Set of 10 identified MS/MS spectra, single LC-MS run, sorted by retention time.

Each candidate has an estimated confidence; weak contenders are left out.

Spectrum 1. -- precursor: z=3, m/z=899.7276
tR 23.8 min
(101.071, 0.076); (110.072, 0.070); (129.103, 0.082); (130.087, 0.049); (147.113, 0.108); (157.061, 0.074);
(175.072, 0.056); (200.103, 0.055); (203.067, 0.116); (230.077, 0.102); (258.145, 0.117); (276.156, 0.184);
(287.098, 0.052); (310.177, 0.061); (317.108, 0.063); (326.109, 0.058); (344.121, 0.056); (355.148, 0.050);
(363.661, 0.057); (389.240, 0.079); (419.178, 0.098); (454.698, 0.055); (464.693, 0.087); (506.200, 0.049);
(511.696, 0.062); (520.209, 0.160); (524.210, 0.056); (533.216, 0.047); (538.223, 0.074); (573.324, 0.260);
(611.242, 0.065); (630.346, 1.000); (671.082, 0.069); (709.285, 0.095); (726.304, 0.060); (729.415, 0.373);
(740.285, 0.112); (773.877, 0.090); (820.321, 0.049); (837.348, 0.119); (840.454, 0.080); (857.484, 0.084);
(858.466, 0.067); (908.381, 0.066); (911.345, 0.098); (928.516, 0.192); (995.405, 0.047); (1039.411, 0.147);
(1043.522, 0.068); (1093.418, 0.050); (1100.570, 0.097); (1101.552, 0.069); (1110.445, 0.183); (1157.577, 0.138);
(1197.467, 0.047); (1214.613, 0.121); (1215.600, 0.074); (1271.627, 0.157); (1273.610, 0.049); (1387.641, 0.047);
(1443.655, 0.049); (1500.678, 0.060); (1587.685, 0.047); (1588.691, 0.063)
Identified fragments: {"y1": 147.11, "y2": 276.16, "y3": 389.24, "y5": 573.32, "y6": 630.35, "y7": 729.42, "y8": 857.48, "y9": 928.52, "y10": 1043.52, "y11": 1100.57, "y12": 1157.58, "y13": 1214.61, "y14": 1271.63, "y16": 1443.66, "y17": 1500.68, "b2": 203.07, "b5": 524.21, "b6": 611.24, "b7": 740.29, "b9": 911.35, "b10": 1039.41, "b10++": 520.21, "b11": 1110.45, "b12": 1197.47, "y1-H2O": 129.10, "y1-NH3": 130.09, "y2-H2O": 258.15, "y8-NH3": 840.45, "b5-H2O": 506.20, "b10-NH3++": 511.70, "b11-NH3": 1093.42, "a2": 175.07, "int(QA)": 200.10, "int(GGN[+0.9840])": 230.08, "int(GGN[+0.9840]G)": 287.10, "int(SGGN[+0.9840])": 317.11, "int(PSHSE)": 538.22, "Imm-Q": 101.07, "Imm-H": 110.07}
Call: SDPSHSEGNQASGGN[+0.9840]GGGGDAQVGPSIEK
Confidence in the match: 0.90
Order not fixed by the main ion series: S1-D2, P3-H5, G8-N9, G14-N15, P25-S26

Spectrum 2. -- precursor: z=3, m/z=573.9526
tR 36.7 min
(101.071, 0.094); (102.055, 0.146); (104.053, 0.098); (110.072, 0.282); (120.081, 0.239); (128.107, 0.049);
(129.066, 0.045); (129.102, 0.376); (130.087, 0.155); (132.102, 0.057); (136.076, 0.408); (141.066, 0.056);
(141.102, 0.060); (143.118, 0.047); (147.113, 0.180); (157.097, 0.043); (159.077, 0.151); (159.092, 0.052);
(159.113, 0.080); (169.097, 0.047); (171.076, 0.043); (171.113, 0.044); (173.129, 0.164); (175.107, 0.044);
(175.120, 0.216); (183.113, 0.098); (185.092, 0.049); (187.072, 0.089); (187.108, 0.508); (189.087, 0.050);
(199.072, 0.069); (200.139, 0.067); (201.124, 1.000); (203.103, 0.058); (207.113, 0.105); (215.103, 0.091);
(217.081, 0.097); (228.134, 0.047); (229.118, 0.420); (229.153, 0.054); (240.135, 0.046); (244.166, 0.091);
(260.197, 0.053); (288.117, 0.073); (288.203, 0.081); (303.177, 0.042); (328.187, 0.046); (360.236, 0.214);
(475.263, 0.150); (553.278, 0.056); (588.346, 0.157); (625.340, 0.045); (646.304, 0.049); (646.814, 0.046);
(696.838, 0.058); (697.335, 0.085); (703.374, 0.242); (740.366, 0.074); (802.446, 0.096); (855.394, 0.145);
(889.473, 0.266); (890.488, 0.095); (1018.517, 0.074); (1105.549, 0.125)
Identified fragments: {"y1": 175.12, "y3": 360.24, "y4": 475.26, "y5": 588.35, "y6": 703.37, "y7": 802.45, "y8": 889.47, "y9": 1018.52, "y10": 1105.55, "y10++": 553.28, "y12++": 646.30, "y13++": 696.84, "b2": 229.12, "b3": 328.19, "a2": 201.12, "int(TGE)": 288.12, "Imm-E": 102.06, "y13++ 13C": 697.34}
Call: DLVTGESESVDIN[+0.9840]GKR
Confidence in the match: 0.99
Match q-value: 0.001 | Order not fixed by the main ion series: D1-L2, G5-E6, G14-K15

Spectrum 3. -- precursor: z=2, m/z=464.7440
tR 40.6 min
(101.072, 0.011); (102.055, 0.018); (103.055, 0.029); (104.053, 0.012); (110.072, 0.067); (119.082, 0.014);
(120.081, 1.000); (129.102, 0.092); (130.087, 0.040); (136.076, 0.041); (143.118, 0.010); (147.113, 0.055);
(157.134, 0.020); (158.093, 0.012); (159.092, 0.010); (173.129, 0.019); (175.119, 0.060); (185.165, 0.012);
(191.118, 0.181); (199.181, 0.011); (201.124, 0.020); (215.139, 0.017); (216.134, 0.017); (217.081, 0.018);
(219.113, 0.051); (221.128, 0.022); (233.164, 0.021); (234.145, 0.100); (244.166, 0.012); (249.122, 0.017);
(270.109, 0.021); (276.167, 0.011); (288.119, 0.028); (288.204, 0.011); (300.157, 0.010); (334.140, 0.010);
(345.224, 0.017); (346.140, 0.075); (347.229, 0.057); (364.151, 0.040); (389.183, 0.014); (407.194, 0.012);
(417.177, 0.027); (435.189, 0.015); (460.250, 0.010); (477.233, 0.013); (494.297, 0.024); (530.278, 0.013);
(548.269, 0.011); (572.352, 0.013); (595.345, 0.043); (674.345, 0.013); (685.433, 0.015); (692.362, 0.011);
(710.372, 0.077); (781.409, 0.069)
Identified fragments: {"y1": 147.11, "y2": 234.15, "y3": 347.23, "y4": 494.30, "y5": 595.35, "y6": 710.37, "y7": 781.41, "b2": 219.11, "b3": 334.14, "b4": 435.19, "y1-H2O": 129.10, "y1-NH3": 130.09, "y2-H2O": 216.13, "y6-H2O": 692.36, "b4-H2O": 417.18, "a2": 191.12, "a4": 407.19, "int(LS-CO)": 173.13, "int(LS)": 201.12, "int(DT)": 217.08, "int(TF-CO)": 221.13, "int(TF)": 249.12, "int(ADT-H2O)": 270.11, "int(ADT)": 288.12, "int(DTF-H2O)": 346.14, "int(DTF)": 364.15, "int(DTFL)": 477.23, "Imm-F": 120.08}
Call: FADTFLSK
Confidence in the match: 0.99
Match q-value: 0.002 | Termini: one end was not made by the enzyme | Order not fixed by the main ion series: none

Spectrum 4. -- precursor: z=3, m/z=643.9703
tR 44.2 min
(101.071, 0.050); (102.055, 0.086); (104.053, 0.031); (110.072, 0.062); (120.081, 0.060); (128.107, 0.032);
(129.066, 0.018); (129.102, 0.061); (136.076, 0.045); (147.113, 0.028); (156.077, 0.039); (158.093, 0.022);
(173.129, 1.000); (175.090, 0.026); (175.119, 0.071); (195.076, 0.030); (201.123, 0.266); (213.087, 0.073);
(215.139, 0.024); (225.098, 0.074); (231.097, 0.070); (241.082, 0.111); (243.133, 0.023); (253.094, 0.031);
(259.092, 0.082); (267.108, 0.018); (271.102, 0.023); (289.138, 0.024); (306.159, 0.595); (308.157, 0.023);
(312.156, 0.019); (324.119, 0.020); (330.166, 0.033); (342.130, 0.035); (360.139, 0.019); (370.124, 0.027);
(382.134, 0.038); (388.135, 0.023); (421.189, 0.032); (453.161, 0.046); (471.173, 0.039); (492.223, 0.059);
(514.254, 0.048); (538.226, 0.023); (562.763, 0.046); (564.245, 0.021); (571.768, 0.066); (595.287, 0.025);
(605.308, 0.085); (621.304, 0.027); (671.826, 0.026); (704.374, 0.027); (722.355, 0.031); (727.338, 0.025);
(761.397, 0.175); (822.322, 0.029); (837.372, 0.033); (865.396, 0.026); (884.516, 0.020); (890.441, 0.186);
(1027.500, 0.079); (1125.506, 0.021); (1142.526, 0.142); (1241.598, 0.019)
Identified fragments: {"y1": 175.12, "y2": 306.16, "y3": 421.19, "y4": 492.22, "y5": 605.31, "y6": 704.37, "y7": 761.40, "y8": 890.44, "y9": 1027.50, "y9++": 514.25, "y10": 1142.53, "y10++": 571.77, "y11": 1241.60, "y11++": 621.30, "y12++": 671.83, "y15++": 865.40, "b2": 201.12, "b3": 330.17, "y1-NH3": 158.09, "y10-NH3": 1125.51, "y10-H2O++": 562.76, "y13-H2O++": 727.34, "b3-H2O": 312.16, "a2": 173.13, "int(ET-H2O)": 213.09, "int(LE-CO)": 215.14, "int(N[+0.9840]H-CO)": 225.10, "int(ET)": 231.10, "int(EE-H2O)": 241.08, "int(LE)": 243.13, "int(N[+0.9840]H)": 253.09, "int(EE)": 259.09, "int(HE)": 267.11, "int(EET-H2O)": 342.13, "int(EET)": 360.14, "int(EEE-H2O)": 370.12, "int(N[+0.9840]HE)": 382.13, "int(EEE)": 388.14, "Imm-E": 102.06, "Imm-M": 104.05, "Imm-H": 110.07}
Call: SLEEETVN[+0.9840]HEGVLADMR
Confidence in the match: 0.99
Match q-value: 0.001 | Order not fixed by the main ion series: S1-L2

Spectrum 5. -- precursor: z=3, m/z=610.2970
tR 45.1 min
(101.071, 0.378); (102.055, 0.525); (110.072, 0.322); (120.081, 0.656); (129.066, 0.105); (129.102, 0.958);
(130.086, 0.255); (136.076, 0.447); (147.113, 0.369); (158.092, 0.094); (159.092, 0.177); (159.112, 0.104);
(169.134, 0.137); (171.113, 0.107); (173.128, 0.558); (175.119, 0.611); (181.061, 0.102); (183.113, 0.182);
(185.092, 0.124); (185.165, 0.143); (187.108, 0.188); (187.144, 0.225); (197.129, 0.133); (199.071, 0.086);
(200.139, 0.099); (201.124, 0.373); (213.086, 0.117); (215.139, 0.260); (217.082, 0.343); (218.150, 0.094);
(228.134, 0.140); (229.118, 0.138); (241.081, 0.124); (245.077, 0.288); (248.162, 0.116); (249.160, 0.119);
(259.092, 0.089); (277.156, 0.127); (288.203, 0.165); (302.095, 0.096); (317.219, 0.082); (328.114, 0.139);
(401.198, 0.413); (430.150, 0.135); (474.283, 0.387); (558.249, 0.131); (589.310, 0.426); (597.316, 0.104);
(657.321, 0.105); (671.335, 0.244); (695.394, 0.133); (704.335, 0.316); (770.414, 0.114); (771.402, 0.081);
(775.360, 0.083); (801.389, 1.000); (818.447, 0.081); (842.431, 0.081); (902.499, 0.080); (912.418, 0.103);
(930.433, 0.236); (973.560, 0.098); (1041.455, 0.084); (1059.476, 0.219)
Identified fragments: {"y1": 175.12, "y2": 288.20, "y3": 474.28, "y4": 589.31, "y5": 704.34, "y6": 801.39, "y6++": 401.20, "y7": 930.43, "y8": 1059.48, "b6": 671.34, "y1-NH3": 158.09, "y7-H2O": 912.42, "y8-H2O": 1041.46, "int(PDD)": 328.11, "Imm-Q": 101.07, "Imm-E": 102.06, "Imm-W": 159.09}
Call: IKN[+0.9840]GEQVEEPDDWLR
Confidence in the match: 0.85
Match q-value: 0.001 | Order not fixed by the main ion series: I1-Q6

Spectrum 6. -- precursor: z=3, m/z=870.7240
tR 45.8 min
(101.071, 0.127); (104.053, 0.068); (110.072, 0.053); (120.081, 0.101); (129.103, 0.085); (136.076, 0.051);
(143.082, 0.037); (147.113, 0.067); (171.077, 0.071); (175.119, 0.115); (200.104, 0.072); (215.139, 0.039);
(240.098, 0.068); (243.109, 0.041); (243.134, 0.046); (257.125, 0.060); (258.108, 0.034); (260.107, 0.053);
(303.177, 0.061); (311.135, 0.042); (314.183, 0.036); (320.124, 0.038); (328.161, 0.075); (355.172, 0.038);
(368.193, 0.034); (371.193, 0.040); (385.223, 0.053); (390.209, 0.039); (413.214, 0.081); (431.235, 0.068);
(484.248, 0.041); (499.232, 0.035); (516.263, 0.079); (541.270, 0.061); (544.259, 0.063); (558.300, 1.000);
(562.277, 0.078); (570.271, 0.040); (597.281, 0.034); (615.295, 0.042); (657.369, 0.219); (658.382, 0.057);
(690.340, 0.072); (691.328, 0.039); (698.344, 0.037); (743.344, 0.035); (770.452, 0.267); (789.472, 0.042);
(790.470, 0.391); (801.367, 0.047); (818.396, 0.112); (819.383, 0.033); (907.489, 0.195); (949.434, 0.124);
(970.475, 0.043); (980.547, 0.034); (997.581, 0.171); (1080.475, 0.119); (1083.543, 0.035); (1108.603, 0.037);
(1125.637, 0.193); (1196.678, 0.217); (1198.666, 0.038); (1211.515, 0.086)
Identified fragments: {"y1": 175.12, "y2": 303.18, "y3": 431.24, "y4": 562.28, "y5": 690.34, "y6": 818.40, "y7": 949.43, "y8": 1080.48, "y9": 1211.52, "b2": 243.13, "b3": 371.19, "b6": 698.34, "y6-NH3": 801.37, "a2": 215.14, "Imm-Q": 101.07, "Imm-M": 104.05}
Call: IEQAQQMAQQNQMMMQQMQQR isolated at M+1
Confidence in the match: 0.90
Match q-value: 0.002 | Order not fixed by the main ion series: I1-E2, A4-Q6, M7-Q12

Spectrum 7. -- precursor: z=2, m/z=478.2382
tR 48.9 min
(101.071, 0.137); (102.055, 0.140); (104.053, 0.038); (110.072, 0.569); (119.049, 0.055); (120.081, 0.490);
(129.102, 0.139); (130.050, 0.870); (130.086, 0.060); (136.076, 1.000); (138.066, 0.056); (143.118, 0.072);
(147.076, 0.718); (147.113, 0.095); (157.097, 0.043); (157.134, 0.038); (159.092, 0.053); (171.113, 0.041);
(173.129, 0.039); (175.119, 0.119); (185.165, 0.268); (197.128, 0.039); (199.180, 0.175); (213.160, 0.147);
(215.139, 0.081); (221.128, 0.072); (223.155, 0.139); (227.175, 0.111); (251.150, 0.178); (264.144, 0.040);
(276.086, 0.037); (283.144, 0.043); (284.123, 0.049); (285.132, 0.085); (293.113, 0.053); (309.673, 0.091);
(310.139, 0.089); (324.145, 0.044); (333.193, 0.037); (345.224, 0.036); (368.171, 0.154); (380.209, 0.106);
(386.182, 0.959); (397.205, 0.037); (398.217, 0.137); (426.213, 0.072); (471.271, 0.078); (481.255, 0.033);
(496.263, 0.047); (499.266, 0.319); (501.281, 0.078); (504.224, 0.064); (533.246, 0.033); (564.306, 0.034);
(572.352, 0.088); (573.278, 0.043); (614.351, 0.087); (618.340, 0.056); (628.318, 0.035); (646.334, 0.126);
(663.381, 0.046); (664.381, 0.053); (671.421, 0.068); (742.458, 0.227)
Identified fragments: {"y1": 147.08, "y2": 310.14, "b3": 386.18, "b4": 499.27, "b5": 646.33, "y1-NH3": 130.05, "y2-NH3": 293.11, "b3-H2O": 368.17, "b4-H2O": 481.26, "b5-H2O": 628.32, "a2": 221.13, "a4": 471.27, "a5": 618.34, "int(HI-CO)": 223.16, "int(HI)": 251.15, "int(FHI)": 398.22, "Imm-Q": 101.07, "Imm-H": 110.07, "Imm-F": 120.08, "Imm-Y": 136.08}
Call: TFHIFYQ
Confidence in the match: 0.85
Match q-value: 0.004 | Termini: one end was not made by the enzyme | Order not fixed by the main ion series: T1-H3

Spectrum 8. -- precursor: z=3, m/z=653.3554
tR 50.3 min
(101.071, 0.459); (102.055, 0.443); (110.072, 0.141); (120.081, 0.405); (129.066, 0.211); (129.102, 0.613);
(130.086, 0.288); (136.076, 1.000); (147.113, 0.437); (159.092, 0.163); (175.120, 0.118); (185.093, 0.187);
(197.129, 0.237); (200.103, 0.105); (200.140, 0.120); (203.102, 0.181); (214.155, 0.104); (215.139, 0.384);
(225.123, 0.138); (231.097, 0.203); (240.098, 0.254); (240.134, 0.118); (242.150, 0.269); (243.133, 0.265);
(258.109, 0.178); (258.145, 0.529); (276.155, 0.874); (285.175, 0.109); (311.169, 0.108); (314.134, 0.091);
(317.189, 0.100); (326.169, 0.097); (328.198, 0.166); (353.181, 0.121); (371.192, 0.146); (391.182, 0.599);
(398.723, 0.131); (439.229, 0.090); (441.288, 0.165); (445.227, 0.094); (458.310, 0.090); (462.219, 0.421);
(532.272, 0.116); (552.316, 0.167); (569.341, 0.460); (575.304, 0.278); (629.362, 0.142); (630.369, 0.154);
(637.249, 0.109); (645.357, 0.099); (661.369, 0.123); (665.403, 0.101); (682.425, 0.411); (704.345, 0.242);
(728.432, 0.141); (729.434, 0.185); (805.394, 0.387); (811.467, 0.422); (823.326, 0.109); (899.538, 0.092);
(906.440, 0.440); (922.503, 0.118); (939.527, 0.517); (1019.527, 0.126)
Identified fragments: {"y1": 147.11, "y2": 276.16, "y3": 391.18, "y4": 462.22, "y5": 575.30, "y6": 704.35, "y7": 805.39, "y8": 906.44, "y9": 1019.53, "b2": 200.14, "b3": 328.20, "b5": 569.34, "b5++": 285.18, "b6": 682.43, "b7": 811.47, "b8": 939.53, "y1-H2O": 129.10, "y1-NH3": 130.09, "y2-H2O": 258.15, "b3-NH3": 311.17, "b5-NH3": 552.32, "b6-NH3": 665.40, "b8-NH3": 922.50, "int(TT-H2O)": 185.09, "int(LT-H2O)": 197.13, "int(AQ)": 200.10, "int(TT)": 203.10, "int(QL-CO)": 214.16, "int(LT)": 215.14, "int(IE-H2O)": 225.12, "int(TE)": 231.10, "int(EQ-H2O)": 240.10, "int(QL)": 242.15, "int(IE)": 243.13, "int(EQ)": 258.11, "int(QIE-H2O)": 353.18, "int(QIE)": 371.19, "int(LTTE)": 445.23, "Imm-Q": 101.07, "Imm-E": 102.06}
Call: KAQLQIEQLTTELAN[+0.9840]EK
Confidence in the match: 0.99
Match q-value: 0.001 | Order not fixed by the main ion series: K1-A2, L4-Q5

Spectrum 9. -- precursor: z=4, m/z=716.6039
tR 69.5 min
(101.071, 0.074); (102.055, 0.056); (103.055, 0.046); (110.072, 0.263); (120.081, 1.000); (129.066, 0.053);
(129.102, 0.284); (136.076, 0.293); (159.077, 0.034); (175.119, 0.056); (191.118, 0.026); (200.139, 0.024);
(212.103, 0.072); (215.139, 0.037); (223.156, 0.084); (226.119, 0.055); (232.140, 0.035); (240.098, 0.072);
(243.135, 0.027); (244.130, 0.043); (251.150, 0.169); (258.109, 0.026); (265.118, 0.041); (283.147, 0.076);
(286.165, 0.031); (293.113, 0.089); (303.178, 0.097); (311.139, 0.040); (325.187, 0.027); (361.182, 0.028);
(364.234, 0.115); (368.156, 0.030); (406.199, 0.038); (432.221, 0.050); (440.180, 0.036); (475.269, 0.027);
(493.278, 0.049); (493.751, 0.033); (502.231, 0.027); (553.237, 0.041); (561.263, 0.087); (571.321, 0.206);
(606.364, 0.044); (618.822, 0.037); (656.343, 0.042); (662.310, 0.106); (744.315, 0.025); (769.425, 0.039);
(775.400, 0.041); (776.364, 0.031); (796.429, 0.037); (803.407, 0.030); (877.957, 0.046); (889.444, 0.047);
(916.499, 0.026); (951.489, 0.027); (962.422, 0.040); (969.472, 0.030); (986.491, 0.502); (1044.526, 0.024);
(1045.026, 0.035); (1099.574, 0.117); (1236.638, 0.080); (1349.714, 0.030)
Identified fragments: {"y1": 175.12, "y2": 303.18, "y3": 432.22, "y4": 561.26, "y5": 662.31, "y6": 775.40, "y7": 889.44, "y8": 986.49, "y8++": 493.75, "y9": 1099.57, "y10": 1236.64, "y10++": 618.82, "y11": 1349.71, "y13++": 796.43, "y14++": 877.96, "y15++": 951.49, "y17++": 1044.53, "b6": 776.36, "b8": 962.42, "y8-NH3": 969.47, "b4-H2O": 502.23, "int(PN)": 212.10, "int(LT)": 215.14, "int(LH-CO)": 223.16, "int(EQ-H2O)": 240.10, "int(EI)": 243.14, "int(N[+0.9840]K)": 244.13, "int(LH)": 251.15, "int(EQ)": 258.11, "int(YE-CO)": 265.12, "int(FY-CO)": 283.15, "int(YE)": 293.11, "int(FY)": 311.14, "int(LPN)": 325.19, "int(ILH)": 364.23, "int(YEI)": 406.20, "int(FYE)": 440.18, "int(EILH)": 493.28, "Imm-Q": 101.07, "Imm-E": 102.06, "Imm-H": 110.07, "Imm-F": 120.08, "Imm-Y": 136.08, "y17++ 13C": 1045.03}
Call: FN[+0.9840]KEQQN[+0.9840]AFYEILHLPNLTEEQR
Confidence in the match: 0.85
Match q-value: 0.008 | Order not fixed by the main ion series: F1-Q6, N7-A8, E11-I12

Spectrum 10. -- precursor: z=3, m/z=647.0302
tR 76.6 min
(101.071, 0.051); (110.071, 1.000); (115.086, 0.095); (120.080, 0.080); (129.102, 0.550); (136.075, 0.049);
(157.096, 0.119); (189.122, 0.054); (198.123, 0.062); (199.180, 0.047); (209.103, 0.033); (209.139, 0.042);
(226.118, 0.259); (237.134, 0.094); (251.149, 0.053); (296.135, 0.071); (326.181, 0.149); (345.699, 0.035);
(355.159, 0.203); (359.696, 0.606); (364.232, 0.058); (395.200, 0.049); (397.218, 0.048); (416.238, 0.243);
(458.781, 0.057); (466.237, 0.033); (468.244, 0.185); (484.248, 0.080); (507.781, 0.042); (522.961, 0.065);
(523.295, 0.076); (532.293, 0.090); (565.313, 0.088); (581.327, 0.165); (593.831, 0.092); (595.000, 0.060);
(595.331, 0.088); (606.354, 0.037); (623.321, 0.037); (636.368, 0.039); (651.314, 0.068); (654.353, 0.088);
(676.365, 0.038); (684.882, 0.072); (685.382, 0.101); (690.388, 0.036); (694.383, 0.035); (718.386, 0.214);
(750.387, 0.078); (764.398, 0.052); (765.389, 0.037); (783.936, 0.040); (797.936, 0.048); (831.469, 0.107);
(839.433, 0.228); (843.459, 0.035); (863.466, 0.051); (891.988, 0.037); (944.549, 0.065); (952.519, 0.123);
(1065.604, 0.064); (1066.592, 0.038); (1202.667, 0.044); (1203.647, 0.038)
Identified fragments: {"y2": 189.12, "y3": 326.18, "y4": 397.22, "y5": 484.25, "y7": 654.35, "y9": 839.43, "y10": 952.52, "y11": 1065.60, "y12": 1202.67, "y16++": 843.46, "y17++": 891.99, "y17+++": 595.00, "b2": 157.10, "y5-H2O": 466.24, "y8-H2O": 764.40, "y8-NH3": 765.39, "y10-NH3++": 468.24, "a2": 129.10, "int(PQ-CO)": 198.12, "int(AH)": 209.10, "int(HV-CO)": 209.14, "int(PQ)": 226.12, "int(HV)": 237.13, "int(IH)": 251.15, "int(SAH)": 296.14, "int(PQE)": 355.16, "int(IIH)": 364.23, "int(SAHV)": 395.20, "int(PQEII)": 581.33, "int(PQEIIH)": 718.39, "Imm-Q": 101.07, "Imm-H": 110.07, "y17+++ 13C": 595.33}
Call: GVPQEIIHLIGQGISAHVA
Confidence in the match: 0.99
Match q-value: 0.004 | Termini: one end was not made by the enzyme | Order not fixed by the main ion series: G1-V2, Q4-I7, G11-Q12, G13-I14, V18-A19

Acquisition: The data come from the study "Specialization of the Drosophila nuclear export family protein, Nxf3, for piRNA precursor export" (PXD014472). The sample originates from Drosophila melanogaster. The sample: strain: w1118; material: ovary; genotype: wild type (control); time: 3-5 days old; treatment: Nxf3 immunoprecipitation; extract: anti-Nxf3 immunoprecipitate, on-bead trypsin digest. Digestion was done with trypsin. Tandem mass spectra were obtained on Q Exactive HF by means of HCD fragmentation.